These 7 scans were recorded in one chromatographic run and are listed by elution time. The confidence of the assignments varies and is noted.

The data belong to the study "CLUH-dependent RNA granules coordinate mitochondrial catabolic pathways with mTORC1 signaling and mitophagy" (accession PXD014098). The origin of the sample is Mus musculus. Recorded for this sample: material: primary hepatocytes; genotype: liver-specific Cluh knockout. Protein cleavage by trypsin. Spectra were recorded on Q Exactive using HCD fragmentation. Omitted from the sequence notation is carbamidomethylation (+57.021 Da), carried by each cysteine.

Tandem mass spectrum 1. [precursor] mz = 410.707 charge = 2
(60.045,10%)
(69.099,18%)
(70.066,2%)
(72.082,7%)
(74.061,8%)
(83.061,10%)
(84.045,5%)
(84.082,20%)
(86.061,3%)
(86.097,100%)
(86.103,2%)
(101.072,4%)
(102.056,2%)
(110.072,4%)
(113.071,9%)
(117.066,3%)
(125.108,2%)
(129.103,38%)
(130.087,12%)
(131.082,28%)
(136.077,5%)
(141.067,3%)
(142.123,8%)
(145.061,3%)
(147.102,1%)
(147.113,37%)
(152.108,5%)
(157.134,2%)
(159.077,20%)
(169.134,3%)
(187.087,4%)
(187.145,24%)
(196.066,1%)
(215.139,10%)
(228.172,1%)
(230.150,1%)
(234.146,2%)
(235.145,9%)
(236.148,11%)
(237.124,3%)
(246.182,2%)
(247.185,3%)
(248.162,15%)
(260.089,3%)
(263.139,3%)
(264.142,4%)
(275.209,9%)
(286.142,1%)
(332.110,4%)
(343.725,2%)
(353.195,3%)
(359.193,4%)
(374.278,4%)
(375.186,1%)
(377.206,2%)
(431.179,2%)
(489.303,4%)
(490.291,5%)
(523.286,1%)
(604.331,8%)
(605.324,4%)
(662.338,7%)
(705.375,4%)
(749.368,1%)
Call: ASGN[+0.9840]LETK (90%)
Mods: deamidation on N4 | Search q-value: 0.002 | Stretches of unproven order: none
Annotated peaks: 147.113 = y1+ | 248.162 = y2+ | 377.206 = y3+ | 490.291 = y4+ | 605.324 = y5+ | 662.338 = y6+ | 749.368 = y7+ | 375.186 = y7++ | 159.077 = b2+ | 129.103 = y1-H2O+ | 130.087 = y1-NH3+ | 230.150 = y2-H2O+ | 359.193 = y3-H2O+ | 141.067 = b2-H2O+ | 131.082 = a2+ | 117.066 = int. SG-CO | 145.061 = int. SG | 260.089 = int. SGN[+0.9840] | 286.142 = int. GN[+0.9840]L | 60.045 = imm(S) | 74.061 = imm(T) | 84.045 = imm(E-H2O) | 84.082 = imm(K-NH3) | 86.097 = imm(L/I) | 102.056 = imm(E)

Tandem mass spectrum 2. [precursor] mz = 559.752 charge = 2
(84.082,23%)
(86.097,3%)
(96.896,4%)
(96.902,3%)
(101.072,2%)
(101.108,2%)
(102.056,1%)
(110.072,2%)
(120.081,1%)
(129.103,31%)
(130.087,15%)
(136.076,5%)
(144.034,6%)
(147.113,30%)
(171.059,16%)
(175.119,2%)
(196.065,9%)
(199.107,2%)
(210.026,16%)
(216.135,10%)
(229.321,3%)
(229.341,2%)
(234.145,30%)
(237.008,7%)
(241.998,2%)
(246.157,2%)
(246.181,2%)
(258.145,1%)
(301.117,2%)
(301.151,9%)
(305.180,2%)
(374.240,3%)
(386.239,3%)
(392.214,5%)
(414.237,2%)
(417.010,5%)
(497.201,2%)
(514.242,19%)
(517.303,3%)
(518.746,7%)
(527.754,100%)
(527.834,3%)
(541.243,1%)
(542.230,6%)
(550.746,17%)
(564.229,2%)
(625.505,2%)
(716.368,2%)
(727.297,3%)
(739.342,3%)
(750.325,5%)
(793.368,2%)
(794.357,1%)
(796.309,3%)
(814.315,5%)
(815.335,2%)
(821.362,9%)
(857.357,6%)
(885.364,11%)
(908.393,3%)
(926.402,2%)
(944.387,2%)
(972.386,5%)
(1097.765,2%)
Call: M[+15.9949]REMYSASK (55%); or MREM[+15.9949]YSASK (45%)
Annotated peaks for the first candidate: 147.113 = y1+ | 234.145 = y2+ | 305.180 = y3+ | 392.214 = y4+ | 564.229 = b4+ | 727.297 = b5+ | 814.315 = b6+ | 885.364 = b7+ | 972.386 = b8+ | 129.103 = y1-H2O+ | 130.087 = y1-NH3+ | 216.135 = y2-H2O+ | 750.325 = b6-CH4SO+ | 796.309 = b6-H2O+ | 821.362 = b7-CH4SO+ | 908.393 = b8-CH4SO+ | 527.754 = prec-CH4SO++ | 550.746 = prec-H2O++ | 84.082 = imm(K-NH3) | 101.108 = imm(K) | 102.056 = imm(E) | 136.076 = imm(Y)

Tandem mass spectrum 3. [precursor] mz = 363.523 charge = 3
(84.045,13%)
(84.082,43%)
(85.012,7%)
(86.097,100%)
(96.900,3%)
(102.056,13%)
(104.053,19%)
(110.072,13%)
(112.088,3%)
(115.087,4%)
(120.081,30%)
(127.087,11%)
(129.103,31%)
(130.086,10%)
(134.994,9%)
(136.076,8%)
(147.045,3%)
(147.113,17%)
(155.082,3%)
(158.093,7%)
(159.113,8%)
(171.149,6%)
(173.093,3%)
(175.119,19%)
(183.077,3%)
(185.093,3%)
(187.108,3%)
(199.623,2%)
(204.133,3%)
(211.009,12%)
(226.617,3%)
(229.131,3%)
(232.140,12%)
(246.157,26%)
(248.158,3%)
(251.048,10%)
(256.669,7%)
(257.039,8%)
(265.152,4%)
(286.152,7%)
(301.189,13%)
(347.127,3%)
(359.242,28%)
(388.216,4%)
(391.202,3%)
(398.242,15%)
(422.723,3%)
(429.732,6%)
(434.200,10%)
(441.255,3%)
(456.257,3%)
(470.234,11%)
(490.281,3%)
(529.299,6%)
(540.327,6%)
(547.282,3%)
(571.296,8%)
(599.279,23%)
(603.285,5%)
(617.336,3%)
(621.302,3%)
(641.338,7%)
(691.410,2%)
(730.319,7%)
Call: ETT[-18.0106]REMIAR (70%); or ETTRE[-18.0106]MIAR (5%); or ET[-18.0106]TREMIAR (5%)
Annotated peaks for the first candidate: 175.119 = y1+ | 246.157 = y2+ | 359.242 = y3+ | 490.281 = y4+ | 388.216 = y6++ | 429.732 = y7++ | 470.234 = b4+ | 599.279 = b5+ | 730.319 = b6+ | 158.093 = y1-NH3+ | 229.131 = y2-NH3+ | 226.617 = b4-H2O++ | 102.056 = a1+ | 185.093 = int. TT[-18.0106] | 286.152 = int. RE | 84.045 = imm(E-H2O) | 86.097 = imm(L/I) | 104.053 = imm(M) | 112.088 = imm(R-NH3)

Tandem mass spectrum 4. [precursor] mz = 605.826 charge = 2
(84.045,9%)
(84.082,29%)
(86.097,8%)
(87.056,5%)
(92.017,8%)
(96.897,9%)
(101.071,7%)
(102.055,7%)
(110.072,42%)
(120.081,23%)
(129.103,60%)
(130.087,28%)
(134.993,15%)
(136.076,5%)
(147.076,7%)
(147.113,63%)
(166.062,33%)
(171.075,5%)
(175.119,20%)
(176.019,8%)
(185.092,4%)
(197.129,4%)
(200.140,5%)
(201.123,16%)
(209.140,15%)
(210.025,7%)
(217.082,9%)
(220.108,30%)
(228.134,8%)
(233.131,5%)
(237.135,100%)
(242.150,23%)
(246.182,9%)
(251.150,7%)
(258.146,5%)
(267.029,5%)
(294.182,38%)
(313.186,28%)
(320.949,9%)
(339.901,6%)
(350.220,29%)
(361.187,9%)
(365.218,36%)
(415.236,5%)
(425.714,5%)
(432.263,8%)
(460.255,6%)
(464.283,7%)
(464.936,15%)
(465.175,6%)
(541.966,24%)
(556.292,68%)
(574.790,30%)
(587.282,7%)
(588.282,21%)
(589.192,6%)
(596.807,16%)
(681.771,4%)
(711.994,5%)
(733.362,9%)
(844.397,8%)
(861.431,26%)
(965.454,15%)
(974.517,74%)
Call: VHLQTQQ[+0.9840]EVK (45%); or VHLQTQ[+0.9840]QEVK (45%)
Annotated peaks for the first candidate: 147.113 = y1+ | 246.182 = y2+ | 861.431 = y7+ | 974.517 = y8+ | 556.292 = y9++ | 237.135 = b2+ | 350.220 = b3+ | 129.103 = y1-H2O+ | 130.087 = y1-NH3+ | 209.140 = a2+ | 242.150 = int. LQ | 251.150 = int. HL | 84.045 = imm(E-H2O) | 84.082 = imm(K-NH3) | 86.097 = imm(L/I) | 101.071 = imm(Q) | 102.055 = imm(E) | 110.072 = imm(H)

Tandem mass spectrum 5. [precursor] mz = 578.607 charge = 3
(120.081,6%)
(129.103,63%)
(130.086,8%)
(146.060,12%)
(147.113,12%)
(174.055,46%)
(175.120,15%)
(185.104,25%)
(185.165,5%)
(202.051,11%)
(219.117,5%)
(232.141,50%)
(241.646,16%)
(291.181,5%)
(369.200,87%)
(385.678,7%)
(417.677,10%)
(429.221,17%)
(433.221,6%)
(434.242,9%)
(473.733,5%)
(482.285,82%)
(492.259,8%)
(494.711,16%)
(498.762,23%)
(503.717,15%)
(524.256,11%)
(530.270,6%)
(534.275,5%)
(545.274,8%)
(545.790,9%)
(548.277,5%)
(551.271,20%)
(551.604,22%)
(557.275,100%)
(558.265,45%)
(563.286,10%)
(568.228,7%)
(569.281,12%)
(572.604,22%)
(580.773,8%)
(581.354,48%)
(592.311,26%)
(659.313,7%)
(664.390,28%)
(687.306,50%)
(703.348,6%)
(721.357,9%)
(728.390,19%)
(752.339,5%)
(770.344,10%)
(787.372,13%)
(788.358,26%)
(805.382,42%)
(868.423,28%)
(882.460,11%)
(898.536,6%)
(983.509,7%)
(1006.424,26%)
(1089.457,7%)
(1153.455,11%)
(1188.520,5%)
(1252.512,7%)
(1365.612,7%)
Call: RNSAEETW[+31.9898]M[+15.9949]VIHGR (90%)
Mods: dioxidation on W8 and oxidation on M9 | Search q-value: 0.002 | Stretches of unproven order: R1-A4
Annotated peaks: 175.120 = y1+ | 232.141 = y2+ | 369.200 = y3+ | 185.104 = y3++ | 482.285 = y4+ | 241.646 = y4++ | 581.354 = y5+ | 291.181 = y5++ | 728.390 = y6+ | 473.733 = y7++ | 524.256 = y8++ | 429.221 = b4+ | 558.265 = b5+ | 687.306 = b6+ | 788.358 = b7+ | 1006.424 = b8+ | 503.717 = b8++ | 1153.455 = b9+ | 1365.612 = b11+ | 664.390 = y6-CH4SO+ | 882.460 = y7-CH4SO+ | 983.509 = y8-CH4SO+ | 492.259 = y8-CH4SO++ | 770.344 = b7-H2O+ | 385.678 = b7-H2O++ | 494.711 = b8-H2O++ | 1089.457 = b9-CH4SO+ | 568.228 = b9-H2O++ | 530.270 = a5+ | 659.313 = a6+ | 557.275 = prec-CH4SO+++ | 572.604 = prec-H2O+++

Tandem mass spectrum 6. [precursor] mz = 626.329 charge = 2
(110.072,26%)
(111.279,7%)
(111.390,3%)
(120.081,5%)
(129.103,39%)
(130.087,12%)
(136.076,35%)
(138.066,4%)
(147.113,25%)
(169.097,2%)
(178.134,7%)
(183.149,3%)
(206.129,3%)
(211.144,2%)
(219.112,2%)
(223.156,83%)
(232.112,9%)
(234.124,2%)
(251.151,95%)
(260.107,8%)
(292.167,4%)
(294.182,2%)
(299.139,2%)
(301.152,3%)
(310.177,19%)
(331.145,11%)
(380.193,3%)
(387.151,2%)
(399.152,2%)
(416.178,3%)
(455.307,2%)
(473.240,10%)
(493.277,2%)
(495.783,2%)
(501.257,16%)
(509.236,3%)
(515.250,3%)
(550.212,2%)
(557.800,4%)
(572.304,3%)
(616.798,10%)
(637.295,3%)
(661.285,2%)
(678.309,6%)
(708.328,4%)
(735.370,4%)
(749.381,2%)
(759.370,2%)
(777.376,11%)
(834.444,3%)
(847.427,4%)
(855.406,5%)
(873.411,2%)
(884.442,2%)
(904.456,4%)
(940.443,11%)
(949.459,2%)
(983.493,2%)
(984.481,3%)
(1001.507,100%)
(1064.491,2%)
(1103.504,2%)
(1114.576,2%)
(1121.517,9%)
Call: HLPGPQQ[+0.9840]QAFK (60%); or HLPGPQ[+0.9840]QQAFK (35%)
Annotated peaks for the first candidate: 147.113 = y1+ | 294.182 = y2+ | 493.277 = y4+ | 847.427 = y7+ | 904.456 = y8+ | 1001.507 = y9+ | 501.257 = y9++ | 557.800 = y10++ | 251.151 = b2+ | 380.193 = b7++ | 129.103 = y1-H2O+ | 130.087 = y1-NH3+ | 984.481 = y9-NH3+ | 223.156 = a2+ | 183.149 = int. LP-CO | 211.144 = int. LP | 219.112 = int. AF | 509.236 = int. PGPQQ[+0.9840] | 637.295 = int. PGPQQ[+0.9840]Q | 110.072 = imm(H) | 120.081 = imm(F)

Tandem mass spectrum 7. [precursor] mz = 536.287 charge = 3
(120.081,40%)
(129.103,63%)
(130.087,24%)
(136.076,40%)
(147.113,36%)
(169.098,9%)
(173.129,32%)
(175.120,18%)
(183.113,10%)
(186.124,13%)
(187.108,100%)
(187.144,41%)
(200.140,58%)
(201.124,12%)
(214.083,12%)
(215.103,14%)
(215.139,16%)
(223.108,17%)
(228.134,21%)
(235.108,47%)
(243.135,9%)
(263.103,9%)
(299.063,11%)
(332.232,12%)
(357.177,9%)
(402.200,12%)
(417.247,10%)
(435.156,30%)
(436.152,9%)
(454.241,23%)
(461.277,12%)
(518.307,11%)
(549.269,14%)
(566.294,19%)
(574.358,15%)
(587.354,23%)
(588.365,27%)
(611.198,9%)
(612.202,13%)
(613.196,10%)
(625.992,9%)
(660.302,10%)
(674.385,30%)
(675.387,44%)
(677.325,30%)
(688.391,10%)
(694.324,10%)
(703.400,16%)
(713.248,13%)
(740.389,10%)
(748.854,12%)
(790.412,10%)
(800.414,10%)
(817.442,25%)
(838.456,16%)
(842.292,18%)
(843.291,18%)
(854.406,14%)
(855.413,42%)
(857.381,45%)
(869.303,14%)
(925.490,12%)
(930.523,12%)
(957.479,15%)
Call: KGTDFQLNQ[+0.9840]LEGKK (98%)
Mods: deamidation on Q9 | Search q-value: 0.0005 | Stretches of unproven order: K1-G2, T3-D4, G12-K13
Annotated peaks: 147.113 = y1+ | 332.232 = y3+ | 461.277 = y4+ | 574.358 = y5+ | 703.400 = y6+ | 817.442 = y7+ | 930.523 = y8+ | 186.124 = b2+ | 402.200 = b4+ | 549.269 = b5+ | 677.325 = b6+ | 790.412 = b7+ | 129.103 = y1-H2O+ | 130.087 = y1-NH3+ | 800.414 = y7-NH3+ | 169.098 = b2-NH3+ | 660.302 = b6-NH3+ | 357.177 = int. LNQ[+0.9840] | 120.081 = imm(F)